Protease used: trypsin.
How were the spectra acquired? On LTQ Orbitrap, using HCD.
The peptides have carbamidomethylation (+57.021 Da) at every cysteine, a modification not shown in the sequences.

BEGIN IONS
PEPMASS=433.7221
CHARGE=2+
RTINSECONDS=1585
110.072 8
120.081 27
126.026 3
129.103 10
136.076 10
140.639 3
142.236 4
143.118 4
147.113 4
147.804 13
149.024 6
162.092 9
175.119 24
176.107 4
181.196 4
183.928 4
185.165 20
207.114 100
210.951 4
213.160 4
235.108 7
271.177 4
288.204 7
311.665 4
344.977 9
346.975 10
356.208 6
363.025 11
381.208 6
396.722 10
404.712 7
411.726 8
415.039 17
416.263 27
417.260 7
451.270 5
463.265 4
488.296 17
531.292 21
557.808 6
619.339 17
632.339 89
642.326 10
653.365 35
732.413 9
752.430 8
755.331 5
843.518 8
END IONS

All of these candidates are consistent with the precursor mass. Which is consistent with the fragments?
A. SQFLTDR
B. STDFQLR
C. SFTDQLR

Candidate C, SFTDQLR. Counting the matched b and y ions gives 1 for A, 3 for B and 6 for C.

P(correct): 95%
Fragment matches:
* 120.081 = immonium F
* 175.119 = y(1)
* 207.114 = a(2)
* 235.108 = b(2)
* 271.177 = y(2)-NH3
* 288.204 = y(2)
* 416.263 = y(3)
* 531.292 = y(4)
* 632.339 = y(5)